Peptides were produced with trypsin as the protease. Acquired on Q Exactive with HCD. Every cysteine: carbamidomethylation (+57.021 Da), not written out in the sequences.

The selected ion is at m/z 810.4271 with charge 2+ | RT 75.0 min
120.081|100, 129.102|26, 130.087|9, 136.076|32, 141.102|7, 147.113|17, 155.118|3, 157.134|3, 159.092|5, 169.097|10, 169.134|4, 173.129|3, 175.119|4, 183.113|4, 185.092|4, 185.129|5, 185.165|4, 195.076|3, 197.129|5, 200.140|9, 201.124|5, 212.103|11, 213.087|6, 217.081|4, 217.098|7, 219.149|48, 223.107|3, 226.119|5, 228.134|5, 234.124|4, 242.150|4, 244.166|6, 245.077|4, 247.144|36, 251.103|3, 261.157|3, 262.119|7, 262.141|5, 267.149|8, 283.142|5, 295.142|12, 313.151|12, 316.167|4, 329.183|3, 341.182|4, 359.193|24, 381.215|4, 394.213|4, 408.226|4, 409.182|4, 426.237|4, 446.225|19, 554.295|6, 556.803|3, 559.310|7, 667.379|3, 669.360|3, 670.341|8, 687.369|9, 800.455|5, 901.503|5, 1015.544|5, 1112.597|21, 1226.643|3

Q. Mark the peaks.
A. [(147.113, "y1"), (262.141, "y2"), (359.193, "y3"), (446.225, "y4"), (559.310, "y5"), (687.369, "y6"), (800.455, "y7"), (901.503, "y8"), (1015.544, "y9"), (1112.597, "y10"), (556.803, "y10(2+)"), (1226.643, "y11"), (247.144, "b2"), (394.213, "b3"), (129.102, "y1-H2O"), (130.087, "y1-NH3"), (341.182, "y3-H2O"), (669.360, "y6-H2O"), (670.341, "y6-NH3"), (219.149, "a2"), (173.129, "internal LS-CO"), (183.113, "internal LS-H2O"), (185.092, "internal SP"), (201.124, "internal LS"), (212.103, "internal NP"), (213.087, "internal PD"), (234.124, "internal FN-CO"), (242.150, "internal IQ"), (262.119, "internal FN"), (295.142, "internal PNT-H2O"), (313.151, "internal PNT"), (329.183, "internal NTI"), (426.237, "internal PNTI"), (554.295, "internal PNTIQ"), (667.379, "internal PNTIQL"), (120.081, "imm F")]

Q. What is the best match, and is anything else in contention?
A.
* VFFNPNTIQLSPDK, 99%

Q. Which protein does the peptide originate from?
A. 40-residue YVTN family beta-propeller (TDE_1227, Q73NC8), residues 351 to 364.

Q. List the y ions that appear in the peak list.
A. y1, y2, y3, y4, y5, y6, y7, y8, y9, y10 and y11.